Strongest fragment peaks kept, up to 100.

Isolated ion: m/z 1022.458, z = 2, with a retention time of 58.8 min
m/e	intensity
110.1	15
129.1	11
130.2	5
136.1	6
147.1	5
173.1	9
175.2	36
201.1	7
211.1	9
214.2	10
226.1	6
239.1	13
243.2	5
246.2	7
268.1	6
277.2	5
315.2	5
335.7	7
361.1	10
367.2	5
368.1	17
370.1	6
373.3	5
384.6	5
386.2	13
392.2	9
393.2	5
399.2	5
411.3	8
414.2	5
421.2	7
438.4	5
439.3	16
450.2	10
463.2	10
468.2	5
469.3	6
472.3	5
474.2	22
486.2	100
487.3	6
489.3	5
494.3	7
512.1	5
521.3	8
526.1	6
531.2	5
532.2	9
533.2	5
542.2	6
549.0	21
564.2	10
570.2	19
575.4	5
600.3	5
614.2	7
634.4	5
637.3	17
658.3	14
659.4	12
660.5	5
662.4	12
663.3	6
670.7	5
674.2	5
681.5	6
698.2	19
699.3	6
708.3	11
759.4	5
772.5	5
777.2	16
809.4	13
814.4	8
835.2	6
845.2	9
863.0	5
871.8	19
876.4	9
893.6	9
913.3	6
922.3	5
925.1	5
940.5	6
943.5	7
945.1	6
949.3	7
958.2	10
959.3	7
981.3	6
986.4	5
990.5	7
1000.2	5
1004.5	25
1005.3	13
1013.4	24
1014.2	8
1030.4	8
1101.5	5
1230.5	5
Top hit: TVTHMQ[+0.9840]DEAANFPDPVDR [firm]
PTMs: deamidation on Q6 | Molecular formula: C86H130N24O32S | Calculated monoisotopic mass: 2042.9004 Da | Explained intensity: 32% | Cleavages seen: 11 of 17 | Observed mass: 2042.901 Da | Residues the ladder does not order: T1-V2, Q6-D7, A10-N11, P13-D14, P15-D17
What each peak is: {"y4": 486.2, "y1": 175.2, "y15^2": 871.8, "y6": 698.2, "b5": 570.2, "b4": 439.3, "Imm-H": 110.1, "y7": 845.2, "a2": 173.1, "b7": 814.4, "y9": 1030.4, "a4": 411.3, "b8": 943.5, "b2": 201.1, "b4-H2O": 421.2, "y4-NH3": 469.3, "y4 M+1": 487.3, "y11": 1230.5, "y10": 1101.5, "y4-H2O": 468.2}

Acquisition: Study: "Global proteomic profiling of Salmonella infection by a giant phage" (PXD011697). The sample material stems from Salmonella phage SPN3US. Sample conditions: material: cells; medium: M9CA medium with glucose. Peptides were produced with trypsin as the protease. Mass spectrometer used: Orbitrap Fusion Lumos. MS2 resolution: low (0.5 m/z tolerance).